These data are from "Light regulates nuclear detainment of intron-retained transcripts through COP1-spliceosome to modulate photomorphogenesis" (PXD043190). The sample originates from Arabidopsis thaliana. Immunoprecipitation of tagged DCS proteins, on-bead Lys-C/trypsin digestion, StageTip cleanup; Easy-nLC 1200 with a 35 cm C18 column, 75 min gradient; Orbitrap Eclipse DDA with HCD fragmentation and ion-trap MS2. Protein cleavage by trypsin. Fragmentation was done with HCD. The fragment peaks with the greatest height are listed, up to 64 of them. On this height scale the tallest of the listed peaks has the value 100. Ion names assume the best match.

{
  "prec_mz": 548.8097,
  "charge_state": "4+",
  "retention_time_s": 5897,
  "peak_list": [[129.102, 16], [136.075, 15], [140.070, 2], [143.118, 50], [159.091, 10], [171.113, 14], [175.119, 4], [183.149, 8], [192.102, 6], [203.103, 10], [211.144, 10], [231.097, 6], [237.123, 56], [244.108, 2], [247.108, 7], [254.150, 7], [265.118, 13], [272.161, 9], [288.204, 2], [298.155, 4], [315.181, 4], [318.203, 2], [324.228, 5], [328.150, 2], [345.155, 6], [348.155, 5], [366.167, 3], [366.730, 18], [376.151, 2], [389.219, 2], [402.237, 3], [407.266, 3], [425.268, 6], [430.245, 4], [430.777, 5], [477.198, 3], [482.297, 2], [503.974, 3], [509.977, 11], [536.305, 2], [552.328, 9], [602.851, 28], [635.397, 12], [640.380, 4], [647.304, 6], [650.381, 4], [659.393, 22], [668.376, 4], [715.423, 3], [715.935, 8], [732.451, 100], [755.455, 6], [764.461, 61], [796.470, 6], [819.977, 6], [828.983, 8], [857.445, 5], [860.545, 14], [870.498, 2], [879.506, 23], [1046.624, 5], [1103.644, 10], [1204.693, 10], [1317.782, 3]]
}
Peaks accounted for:
ion	m/z
y1 +R	175.119
y2 +I	288.204
y5 +PLH	635.397
y5^2	318.203
y6 +P	732.451
y6^2	366.730
y7 +K	860.545
y7^2	430.777
y8 +W	1046.624
y9 +G	1103.644
y9^2	552.328
y10 +T	1204.693
y10^2	602.851
y10^3	402.237
y11 +L	1317.782
y11^2	659.393
y12^2 +L	715.935
y13^2 +P	764.461
y13^3	509.977
y14^2 +E	828.983
y15^2 +T	879.506
b2 +GI	171.113
b3 +T	272.161
y6-NH3	715.423
y13-H2O^2	755.455
y14-H2O^2	819.977
y15-H2O^2	870.498
b3-H2O	254.150
b6-H2O	647.304
b8-H2O	857.445
a2	143.118
int PL-CO	183.149
int TE-CO	203.103
int PL	211.144
int TE	231.097
int TY-CO	237.123
int GW	244.108
int TY-H2O	247.108
int TY	265.118
int WK	315.181
int PLL	324.228
int TEP	328.150
int TGW	345.155
int TYT-H2O	348.155
int TYT	366.167
int PLLTG	482.297
int PLLTGW	668.376
Imm-Y	136.075
Imm-W	159.091
Best match: GITYTEPLLTGWKPPLHIR
Match confidence: very strong
Modifications: none
Calculated mass: 2191.2154 Da
Bond coverage: 15 of 18
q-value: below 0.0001
Species: Arabidopsis thaliana
Precursor neutral mass: 2191.210 Da
Order not fixed by the main ion series: G1-I2, P15-H17